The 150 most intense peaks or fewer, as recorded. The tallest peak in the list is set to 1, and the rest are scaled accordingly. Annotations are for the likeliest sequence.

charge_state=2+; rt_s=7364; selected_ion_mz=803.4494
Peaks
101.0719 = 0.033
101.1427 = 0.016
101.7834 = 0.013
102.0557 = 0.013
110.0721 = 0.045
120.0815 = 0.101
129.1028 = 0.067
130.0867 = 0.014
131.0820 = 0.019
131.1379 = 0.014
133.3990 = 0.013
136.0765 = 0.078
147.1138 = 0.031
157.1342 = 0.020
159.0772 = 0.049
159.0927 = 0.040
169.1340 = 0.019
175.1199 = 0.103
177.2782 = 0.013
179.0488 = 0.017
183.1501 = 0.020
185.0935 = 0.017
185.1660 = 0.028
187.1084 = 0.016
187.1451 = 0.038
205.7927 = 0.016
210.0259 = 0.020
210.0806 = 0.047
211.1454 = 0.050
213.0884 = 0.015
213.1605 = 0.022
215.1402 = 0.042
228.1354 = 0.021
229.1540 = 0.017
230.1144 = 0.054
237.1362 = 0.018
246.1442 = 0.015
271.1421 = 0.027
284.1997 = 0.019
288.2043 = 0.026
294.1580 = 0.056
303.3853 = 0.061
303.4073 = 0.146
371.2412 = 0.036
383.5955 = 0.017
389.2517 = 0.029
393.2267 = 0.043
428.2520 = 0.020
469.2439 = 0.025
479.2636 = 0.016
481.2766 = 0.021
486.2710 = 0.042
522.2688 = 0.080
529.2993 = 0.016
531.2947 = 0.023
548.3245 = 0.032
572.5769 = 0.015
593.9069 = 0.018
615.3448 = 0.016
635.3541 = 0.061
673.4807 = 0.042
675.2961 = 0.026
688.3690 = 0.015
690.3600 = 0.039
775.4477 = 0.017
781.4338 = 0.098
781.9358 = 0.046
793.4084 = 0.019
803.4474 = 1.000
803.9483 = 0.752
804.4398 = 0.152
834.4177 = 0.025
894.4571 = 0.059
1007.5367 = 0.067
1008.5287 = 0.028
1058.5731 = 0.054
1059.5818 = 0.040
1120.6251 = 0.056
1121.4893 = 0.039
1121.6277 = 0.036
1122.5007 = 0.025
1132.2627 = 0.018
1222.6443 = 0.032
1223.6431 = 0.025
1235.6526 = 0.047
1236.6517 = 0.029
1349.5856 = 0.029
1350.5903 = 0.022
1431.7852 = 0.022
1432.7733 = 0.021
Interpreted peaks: imm. Y = 136.0765, y1 = 175.1199, a2 = 187.1451, b2 = 215.1402, b3 = 371.2412, b4-17 = 469.2439, b4 = 486.2710, y4-17 = 531.2947, y4 = 548.3245, y6 = 793.4084, p^2+ = 803.4474, p^2+ iso1 = 803.9483, y7 = 894.4571, y8 = 1007.5367, b9 = 1058.5731, b9 iso1 = 1059.5818, y9 = 1120.6251, y9 iso1 = 1121.6277, y10 = 1235.6526, y10 iso1 = 1236.6517, b12 = 1431.7852
Best match: TLRDIITMNPLYR
Match probability: 99%
Runners-up: nothing close
Chemical formula: C71H120N20O20S
Mass error: +8.3 ppm
Share of listed intensity explained: 53%
Bond coverage: 8 of 12
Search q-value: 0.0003
Neutral mass: 1604.884 Da
Order not fixed by the main ion series: T1-L2, M8-N9, P10-Y12

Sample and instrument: Sample source (organism): Drosophila melanogaster. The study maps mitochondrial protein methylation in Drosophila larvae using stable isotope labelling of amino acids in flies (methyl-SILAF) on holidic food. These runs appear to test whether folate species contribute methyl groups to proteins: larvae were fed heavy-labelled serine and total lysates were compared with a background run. Cleaved with trypsin. The spectra were recorded with HCD fragmentation.